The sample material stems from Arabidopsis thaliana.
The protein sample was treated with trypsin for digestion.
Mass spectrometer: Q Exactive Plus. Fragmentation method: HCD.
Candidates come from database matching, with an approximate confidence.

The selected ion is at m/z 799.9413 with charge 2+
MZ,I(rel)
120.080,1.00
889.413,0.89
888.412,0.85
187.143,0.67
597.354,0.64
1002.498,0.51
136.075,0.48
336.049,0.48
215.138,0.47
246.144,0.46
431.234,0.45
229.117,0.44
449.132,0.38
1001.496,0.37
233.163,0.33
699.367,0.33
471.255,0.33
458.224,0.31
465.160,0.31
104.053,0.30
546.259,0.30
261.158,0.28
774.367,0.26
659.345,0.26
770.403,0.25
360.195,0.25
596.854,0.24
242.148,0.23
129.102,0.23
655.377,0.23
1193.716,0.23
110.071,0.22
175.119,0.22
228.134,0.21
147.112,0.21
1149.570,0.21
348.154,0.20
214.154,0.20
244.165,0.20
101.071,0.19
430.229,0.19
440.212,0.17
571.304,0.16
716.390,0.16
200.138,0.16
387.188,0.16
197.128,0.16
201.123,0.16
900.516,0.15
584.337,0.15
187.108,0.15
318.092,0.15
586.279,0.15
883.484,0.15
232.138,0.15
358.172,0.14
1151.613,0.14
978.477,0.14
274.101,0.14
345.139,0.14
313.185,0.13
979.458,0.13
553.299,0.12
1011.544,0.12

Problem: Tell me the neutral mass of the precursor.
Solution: A neutral mass of 1597.868 Da follows from (m/z − 1.00728) × 2.

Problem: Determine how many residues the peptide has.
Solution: 14 residues in total.

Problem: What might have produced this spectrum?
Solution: LTGDALQAIDK[GG]LNI
Confidence: high
Close rivals: none in contention

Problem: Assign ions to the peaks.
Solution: 101.071: immonium Q | 187.143: a2 | 197.128: b2-H2O | 215.138: b2 | 228.134: y2-H2O | 229.117: y2-NH3 | 244.165: a3 | 246.144: y2 | 274.101: int TGD | 313.185: int ALQ | 345.139: int TGDA | 387.188: b4 | 430.229: a5 | 440.212: b5-H2O | 458.224: b5 | 471.255: int IDK[GG] | 553.299: b6-H2O | 571.304: b6 | 584.337: y4-NH3 | 699.367: b7 | 716.390: y5 | 770.403: b8 | 883.484: b9 | 900.516: y7 | 1011.544: y8-NH3

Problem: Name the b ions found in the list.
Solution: b2, b4, b5, b6, b7, b8 and b9.

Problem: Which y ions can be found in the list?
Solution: y2, y5 and y7.